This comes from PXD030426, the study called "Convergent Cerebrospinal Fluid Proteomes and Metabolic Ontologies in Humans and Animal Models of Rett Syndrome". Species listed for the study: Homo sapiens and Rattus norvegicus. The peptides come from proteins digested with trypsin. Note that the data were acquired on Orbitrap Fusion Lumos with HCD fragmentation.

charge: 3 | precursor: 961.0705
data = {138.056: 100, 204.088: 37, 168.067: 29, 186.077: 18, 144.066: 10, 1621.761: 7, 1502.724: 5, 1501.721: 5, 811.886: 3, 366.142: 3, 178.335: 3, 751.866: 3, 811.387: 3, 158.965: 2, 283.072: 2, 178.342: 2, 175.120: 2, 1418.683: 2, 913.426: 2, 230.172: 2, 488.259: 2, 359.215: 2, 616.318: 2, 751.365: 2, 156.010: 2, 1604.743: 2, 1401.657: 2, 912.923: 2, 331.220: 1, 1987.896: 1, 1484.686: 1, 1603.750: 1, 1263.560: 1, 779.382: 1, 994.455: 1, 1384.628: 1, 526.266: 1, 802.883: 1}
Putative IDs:
#1 [TMT6plex]-EEQYN[Glycan:HexNAc4Hex4]STYR at M+2	90%
Formula: C114[13C]4H184N19[15N]O62
Calculated monoisotopic mass: 2878.1965 Da
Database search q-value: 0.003
Precursor neutral mass: 2880.190 Da (M+2 peak)
Fragment assignments: 138.06 [oxonium HexNAc fragment], 204.09 [oxonium HexNAc], 168.07 [oxonium HexNAc-2H2O], 186.08 [oxonium HexNAc-H2O], 144.07 [oxonium HexNAc fragment], 1621.76 [Y1], 811.89 [Y1++ isotope], 366.14 [oxonium HexHexNAc], 811.39 [Y1++], 175.12 [y1], 1418.68 [Y0], 913.43 [y7-H2O], 230.17 [cleaved tag], 488.26 [b2], 359.22 [b1], 616.32 [b3], 912.92 [Y2++], 331.22 [a1], 779.38 [b4], 526.27 [y4]